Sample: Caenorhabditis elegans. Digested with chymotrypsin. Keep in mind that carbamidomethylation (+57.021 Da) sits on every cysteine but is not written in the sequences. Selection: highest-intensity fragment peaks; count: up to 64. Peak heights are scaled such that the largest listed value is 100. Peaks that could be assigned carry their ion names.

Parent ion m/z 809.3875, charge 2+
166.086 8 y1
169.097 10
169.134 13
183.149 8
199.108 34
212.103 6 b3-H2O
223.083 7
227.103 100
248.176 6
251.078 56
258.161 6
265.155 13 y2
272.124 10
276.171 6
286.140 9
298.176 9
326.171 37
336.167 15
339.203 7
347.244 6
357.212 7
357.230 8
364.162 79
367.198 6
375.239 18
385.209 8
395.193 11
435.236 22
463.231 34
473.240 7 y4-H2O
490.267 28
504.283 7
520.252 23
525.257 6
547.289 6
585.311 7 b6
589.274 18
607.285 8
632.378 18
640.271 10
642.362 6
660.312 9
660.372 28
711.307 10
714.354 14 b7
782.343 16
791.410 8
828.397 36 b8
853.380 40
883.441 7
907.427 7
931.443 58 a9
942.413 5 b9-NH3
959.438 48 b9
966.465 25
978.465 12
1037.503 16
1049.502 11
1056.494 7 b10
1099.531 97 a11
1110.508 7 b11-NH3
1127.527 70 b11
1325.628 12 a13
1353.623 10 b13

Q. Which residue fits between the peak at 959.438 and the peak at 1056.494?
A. The step is 97.056; proline (P) has residue mass 97.053 and matches it.

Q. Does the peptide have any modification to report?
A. No, there is none to report.

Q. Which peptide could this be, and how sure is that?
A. ASARAQENMPAPEVF - 0.99